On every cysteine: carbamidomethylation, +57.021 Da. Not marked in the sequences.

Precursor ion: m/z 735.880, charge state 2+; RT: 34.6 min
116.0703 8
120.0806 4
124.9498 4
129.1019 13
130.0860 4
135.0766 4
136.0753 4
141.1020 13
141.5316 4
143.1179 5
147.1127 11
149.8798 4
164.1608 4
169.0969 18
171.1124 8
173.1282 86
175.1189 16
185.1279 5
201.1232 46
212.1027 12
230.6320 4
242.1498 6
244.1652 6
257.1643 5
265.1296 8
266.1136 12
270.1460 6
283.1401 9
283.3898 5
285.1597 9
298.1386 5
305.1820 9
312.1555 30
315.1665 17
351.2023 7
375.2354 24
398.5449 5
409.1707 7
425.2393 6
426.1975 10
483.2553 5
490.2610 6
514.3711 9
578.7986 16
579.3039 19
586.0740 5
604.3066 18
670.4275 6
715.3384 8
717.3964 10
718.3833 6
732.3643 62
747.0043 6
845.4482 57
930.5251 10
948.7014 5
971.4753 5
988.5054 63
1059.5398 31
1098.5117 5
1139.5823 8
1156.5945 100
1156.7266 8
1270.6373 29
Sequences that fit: {"SINPAE(+14.02)IQNDSLR": "probable"}
Calculated mass: 1469.7474 Da
Bond coverage: 10 of 12
Residues the ladder does not order: S1-I2, S11-L12
Peak identities:
* 175.1189 = y1
* 375.2354 = y3
* 490.2610 = y4
* 604.3066 = y5
* 732.3643 = y6
* 845.4482 = y7
* 988.5054 = y8
* 1059.5398 = y9
* 1156.5945 = y10
* 578.7986 = y10++
* 1270.6373 = y11
* 201.1232 = b2
* 315.1665 = b3
* 483.2553 = b5
* 715.3384 = y6-NH3
* 971.4753 = y8-NH3
* 298.1386 = b3-NH3
* 173.1282 = a2
* 141.1020 = internal PA-CO
* 169.0969 = internal PA
* 212.1027 = internal NP
* 242.1498 = internal IQ
* 283.1401 = internal NPA
* 312.1555 = internal PAE(+14.02)
* 425.2393 = internal PAE(+14.02)I
* 426.1975 = internal NPAE(+14.02)
* 579.3039 = y10++ isotope

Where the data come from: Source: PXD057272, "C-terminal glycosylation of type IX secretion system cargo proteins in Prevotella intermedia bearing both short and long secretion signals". Organism: Prevotella intermedia ATCC 25611 = DSM 20706. Recorded for this sample: strain: ATCC 25611; medium: brain-heart infusion and tryptic soy broth with hemin, vitamin K and cysteine; time: 24 h growth. Proteolysis was carried out with trypsin. The mass spectrometer was Orbitrap Fusion Lumos.